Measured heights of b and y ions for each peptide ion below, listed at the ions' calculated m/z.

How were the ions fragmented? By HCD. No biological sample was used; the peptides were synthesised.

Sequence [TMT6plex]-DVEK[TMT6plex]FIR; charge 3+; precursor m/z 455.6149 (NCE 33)
175.119/100 = y1
465.787/79 = b4(2+)
539.321/68 = b5(2+)
510.824/35 = y6(2+)
595.863/31 = b6(2+)
345.197/24 = b1
396.768/17 = y4(2+)
444.266/13 = b2
573.308/8 = b3
288.203/4 = y2
435.271/4 = y3
461.290/4 = y5(2+)

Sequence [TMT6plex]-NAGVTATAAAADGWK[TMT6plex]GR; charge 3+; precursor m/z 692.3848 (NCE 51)
472.272/100 = b3
571.340/57 = b4
344.213/56 = b1
415.250/38 = b2
672.388/31 = b5
175.119/25 = y1
832.499/20 = y5
416.753/16 = y5(2+)
743.425/14 = b6
232.140/11 = y2
844.473/5 = b7
474.267/3 = y6(2+)
915.510/3 = b8
589.398/2 = y3
1018.563/2 = y7
295.203/1 = y3(2+)
616.341/1 = y10(2+)
947.526/1 = y6
1089.600/1 = y8

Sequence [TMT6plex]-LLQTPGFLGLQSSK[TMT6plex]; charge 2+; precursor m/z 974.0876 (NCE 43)
343.254/100 = b1
456.338/47 = b2
584.397/37 = b3
376.276/19 = y1
550.340/15 = y3
463.308/13 = y2
685.445/12 = b4
678.398/9 = y4
848.504/9 = y6
961.588/4 = y7
1262.731/4 = y10
791.482/3 = y5
839.519/3 = b6
986.587/2 = b7
1108.656/1 = y8
1156.693/1 = b9
1165.678/1 = y9